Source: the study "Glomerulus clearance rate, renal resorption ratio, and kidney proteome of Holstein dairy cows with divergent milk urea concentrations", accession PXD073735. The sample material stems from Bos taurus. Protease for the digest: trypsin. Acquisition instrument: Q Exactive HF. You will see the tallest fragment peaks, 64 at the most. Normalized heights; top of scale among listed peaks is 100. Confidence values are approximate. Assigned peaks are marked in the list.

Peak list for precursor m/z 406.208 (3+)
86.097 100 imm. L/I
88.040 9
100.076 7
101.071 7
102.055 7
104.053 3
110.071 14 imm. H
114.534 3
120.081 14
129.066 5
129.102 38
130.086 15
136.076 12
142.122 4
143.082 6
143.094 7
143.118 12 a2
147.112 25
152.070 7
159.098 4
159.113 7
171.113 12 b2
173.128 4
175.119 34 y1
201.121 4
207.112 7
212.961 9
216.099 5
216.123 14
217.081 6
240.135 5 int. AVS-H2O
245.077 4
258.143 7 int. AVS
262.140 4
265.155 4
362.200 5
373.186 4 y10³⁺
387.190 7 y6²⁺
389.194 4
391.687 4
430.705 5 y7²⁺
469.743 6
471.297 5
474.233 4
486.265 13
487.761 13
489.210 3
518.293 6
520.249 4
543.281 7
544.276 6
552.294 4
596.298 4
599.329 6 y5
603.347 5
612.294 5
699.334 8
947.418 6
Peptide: VAVSSC(+71.04)SSHIR - firm, 99%
PTMs: propionamide on C6
Elemental formula: C49H85N17O17S
Matched intensity: 37%
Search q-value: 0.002
From protein: Lipopolysaccharide-binding protein (LBP, Q2TBI0)
Location: 154-164
Species: Bos taurus
Residues the ladder does not order: V3-S4, S7-I10